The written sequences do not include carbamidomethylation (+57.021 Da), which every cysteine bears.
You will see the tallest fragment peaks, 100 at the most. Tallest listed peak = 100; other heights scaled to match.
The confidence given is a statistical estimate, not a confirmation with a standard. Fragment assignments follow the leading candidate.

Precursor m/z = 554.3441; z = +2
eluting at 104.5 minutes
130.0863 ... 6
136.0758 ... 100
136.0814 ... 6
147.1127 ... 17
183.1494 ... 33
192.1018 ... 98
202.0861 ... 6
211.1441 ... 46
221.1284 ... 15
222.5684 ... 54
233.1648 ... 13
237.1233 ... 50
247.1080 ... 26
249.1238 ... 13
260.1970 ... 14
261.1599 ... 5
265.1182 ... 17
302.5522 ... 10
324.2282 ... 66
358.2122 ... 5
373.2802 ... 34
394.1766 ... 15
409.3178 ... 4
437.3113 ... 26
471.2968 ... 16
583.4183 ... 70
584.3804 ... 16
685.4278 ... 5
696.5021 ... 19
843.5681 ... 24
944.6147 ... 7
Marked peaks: 147.1127: y1; 260.1970: y2; 373.2802: y3; 583.4183: y5; 696.5021: y6; 843.5681: y7; 944.6147: y8; 265.1182: b2; 130.0863: y1-NH3; 247.1080: b2-H2O; 394.1766: b3-H2O; 237.1233: a2; 183.1494: LP-CO internal; 211.1441: LP internal; 221.1284: TF-CO internal; 233.1648: FL-CO internal; 249.1238: TF internal; 261.1599: FL internal; 324.2282: LPI internal; 358.2122: FLP internal; 437.3113: LPIL internal; 471.2968: FLPI internal; 136.0758: imm. Y
Sequence: YTFLPILIK
How sure: 99%
Elemental formula: C57H90N10O12; Monoisotopic mass: 1106.6740 Da; Backbone bonds with an ion: 7 of 8; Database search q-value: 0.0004; Protein match: Dihydrolipoamide acetyltransferase component of pyruvate dehydrogenase complex (KK1_004409, A0A151STN0); Organism: Cajanus cajan; Precursor neutral mass: 1106.674 Da; Residues whose order the peaks leave open: P5-I6

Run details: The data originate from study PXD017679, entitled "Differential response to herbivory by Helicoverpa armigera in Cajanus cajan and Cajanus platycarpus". The material is from Cajanus cajan. The digestion used trypsin. Spectra were acquired on Q Exactive HF.